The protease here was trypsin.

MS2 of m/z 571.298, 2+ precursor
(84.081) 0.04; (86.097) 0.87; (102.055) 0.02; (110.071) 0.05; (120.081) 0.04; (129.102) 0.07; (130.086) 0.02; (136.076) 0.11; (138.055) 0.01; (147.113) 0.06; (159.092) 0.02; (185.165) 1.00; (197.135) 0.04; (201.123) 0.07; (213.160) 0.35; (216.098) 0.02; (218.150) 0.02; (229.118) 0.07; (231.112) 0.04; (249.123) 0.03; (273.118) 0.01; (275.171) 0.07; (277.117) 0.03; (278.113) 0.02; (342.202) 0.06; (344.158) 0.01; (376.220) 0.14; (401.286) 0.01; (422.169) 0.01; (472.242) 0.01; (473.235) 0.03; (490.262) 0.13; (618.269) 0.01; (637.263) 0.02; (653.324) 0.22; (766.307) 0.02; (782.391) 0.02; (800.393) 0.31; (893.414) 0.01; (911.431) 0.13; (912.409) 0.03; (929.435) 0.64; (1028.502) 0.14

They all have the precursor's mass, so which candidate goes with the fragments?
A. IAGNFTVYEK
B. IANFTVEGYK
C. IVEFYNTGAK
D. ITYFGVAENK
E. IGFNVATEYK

The answer is IVEFYNTGAK, option C. Matched b and y ions stand at 2 for A, 2 for B, 11 for C, 2 for D and 2 for E.

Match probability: 99%
Fragment assignments:
Imm-K-NH3	84.081
Imm-L/I	86.097
Imm-E	102.055
Imm-F	120.081
y1-H2O+	129.102
y1-NH3+	130.086
Imm-Y	136.076
y1+	147.113
a2+	185.165
y2-NH3+	201.123
b2+	213.160
internal-NT	216.098
y2+	218.150
internal-VE	229.118
internal-EF-CO	249.123
internal-NTG	273.118
y3+	275.171
internal-EF	277.117
internal-YN	278.113
b3+	342.202
internal-NTGA	344.158
y4+	376.220
y5-NH3+	473.235
y5+	490.262
y6+	653.324
y7+	800.393
y8-H2O+	911.431
y8-NH3+	912.409
y8+	929.435
y9+	1028.502